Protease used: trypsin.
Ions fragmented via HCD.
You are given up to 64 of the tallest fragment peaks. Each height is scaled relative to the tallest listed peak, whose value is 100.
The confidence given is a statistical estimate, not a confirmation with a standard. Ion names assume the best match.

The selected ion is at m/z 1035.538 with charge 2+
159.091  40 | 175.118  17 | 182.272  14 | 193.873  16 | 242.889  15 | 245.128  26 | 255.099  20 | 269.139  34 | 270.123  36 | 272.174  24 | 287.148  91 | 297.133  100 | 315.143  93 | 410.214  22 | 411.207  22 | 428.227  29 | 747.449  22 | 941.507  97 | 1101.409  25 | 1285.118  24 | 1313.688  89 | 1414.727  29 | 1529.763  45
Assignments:
  175.118 y1 +R
  941.507 y8
  1313.688 y11 +PFQ
  1414.727 y12 +T
  1529.763 y13 +D
  315.143 b2 +QW
  428.227 b3 +I
  297.133 b2-18
  410.214 b3-18
  411.207 b3-17
  287.148 a2
  245.128 internal PF
  159.091 Imm-W
Call: QWIIDTPFQPELENAIR
Estimated probability: 90%
Modifications: none | Chemical formula: C95H144N24O28 | Theoretical neutral mass: 2069.0582 Da | Bonds covered: 7 of 16 | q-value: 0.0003 | Neutral mass: 2069.061 Da | Stretches of unproven order: Q1-W2, P7-Q9, P10-I16